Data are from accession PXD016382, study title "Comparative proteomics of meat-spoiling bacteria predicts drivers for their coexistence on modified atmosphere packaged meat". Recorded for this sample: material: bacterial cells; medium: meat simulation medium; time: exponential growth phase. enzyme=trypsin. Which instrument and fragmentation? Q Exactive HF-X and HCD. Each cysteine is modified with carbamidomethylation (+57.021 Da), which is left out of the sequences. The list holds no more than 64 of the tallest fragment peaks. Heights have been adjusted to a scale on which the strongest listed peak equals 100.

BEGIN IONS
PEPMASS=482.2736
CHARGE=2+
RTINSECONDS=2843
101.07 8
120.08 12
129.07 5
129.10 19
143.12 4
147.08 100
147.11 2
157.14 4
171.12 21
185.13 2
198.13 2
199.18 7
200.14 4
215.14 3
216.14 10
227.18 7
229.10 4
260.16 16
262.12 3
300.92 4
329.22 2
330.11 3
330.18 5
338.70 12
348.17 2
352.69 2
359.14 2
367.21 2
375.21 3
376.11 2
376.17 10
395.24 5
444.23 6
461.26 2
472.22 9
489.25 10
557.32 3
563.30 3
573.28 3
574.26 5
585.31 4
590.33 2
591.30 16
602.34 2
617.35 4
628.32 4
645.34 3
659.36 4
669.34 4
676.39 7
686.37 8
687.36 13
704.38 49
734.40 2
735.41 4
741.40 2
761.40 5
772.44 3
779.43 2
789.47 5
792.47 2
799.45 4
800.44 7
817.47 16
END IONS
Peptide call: SKNGGFLLGA (prob. 98%)
Modified residues: none
Chemical formula: C43H70N12O13
Precursor error: +14.6 ppm
Matched intensity: 70%
Measured neutral mass: 962.533 Da
Order not shown by the fragments: S1-K2, G9-A10
Assignments:
* 147.08 = y(2)
* 260.16 = y(3)
* 216.14 = b(2)
* 330.18 = b(3)
* 444.23 = b(5)
* 591.30 = b(6)
* 704.38 = b(7)
* 352.69 = b(7)++
* 817.47 = b(8)
* 129.07 = y(2)-H2O
* 198.13 = b(2)-H2O
* 573.28 = b(6)-H2O
* 686.37 = b(7)-H2O
* 687.36 = b(7)-NH3
* 799.45 = b(8)-H2O
* 800.44 = b(8)-NH3
* 563.30 = a(6)
* 676.39 = a(7)
* 789.47 = a(8)
* 143.12 = int(LG-CO)
* 171.12 = int(LG)
* 199.18 = int(LL-CO)
* 227.18 = int(LL)
* 229.10 = int(NGG)
* 262.12 = int(GGF)
* 375.21 = int(GGFL)
* 376.17 = int(NGGF)
* 120.08 = imm(F)